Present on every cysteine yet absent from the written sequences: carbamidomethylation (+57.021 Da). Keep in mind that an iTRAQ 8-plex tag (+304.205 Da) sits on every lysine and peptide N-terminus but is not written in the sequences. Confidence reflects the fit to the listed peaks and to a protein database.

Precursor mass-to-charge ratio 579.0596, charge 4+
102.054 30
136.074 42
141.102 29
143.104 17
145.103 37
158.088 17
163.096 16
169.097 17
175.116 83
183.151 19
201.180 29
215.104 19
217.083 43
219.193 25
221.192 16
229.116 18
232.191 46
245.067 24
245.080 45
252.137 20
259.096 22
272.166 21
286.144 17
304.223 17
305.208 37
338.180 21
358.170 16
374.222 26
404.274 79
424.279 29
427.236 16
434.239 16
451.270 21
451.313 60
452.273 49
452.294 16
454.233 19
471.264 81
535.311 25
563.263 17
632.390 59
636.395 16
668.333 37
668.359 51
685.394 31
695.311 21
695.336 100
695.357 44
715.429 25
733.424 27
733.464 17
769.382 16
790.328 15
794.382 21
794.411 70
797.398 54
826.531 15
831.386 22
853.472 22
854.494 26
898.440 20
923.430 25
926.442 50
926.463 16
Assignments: 175.12 [y1]; 471.26 [y4]; 404.27 [b1]; 632.39 [b3]; 668.36 [y6-NH3]; 305.21 [whole tag]; 685.39 [y6]; 102.05 [immonium E]; 733.42 [b4]; 374.22 [y3]; 715.43 [b4-H2O]; 853.47 [y8]; 454.23 [y4-NH3]; 286.14 [y2-NH3]
Suggested sequence: VLDTPLSEGDEPATLPAQR, probability 90%
Elemental formula: C93[13C]7H165N26[15N]O35; Calculated mass: 2312.2167 Da; Precursor error: -3.2 ppm; Share of listed intensity explained: 29%; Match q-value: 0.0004; Protein's organism: Felis catus; Order not fixed by the main ion series: L2-D3, P5-E11, P12-A13, T14-L15, A17-Q18

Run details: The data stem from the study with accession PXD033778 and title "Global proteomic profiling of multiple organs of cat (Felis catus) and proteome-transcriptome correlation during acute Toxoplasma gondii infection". The biological source of the sample is Felis catus. Proteolytic enzyme: trypsin. Spectra from TripleTOF 5600.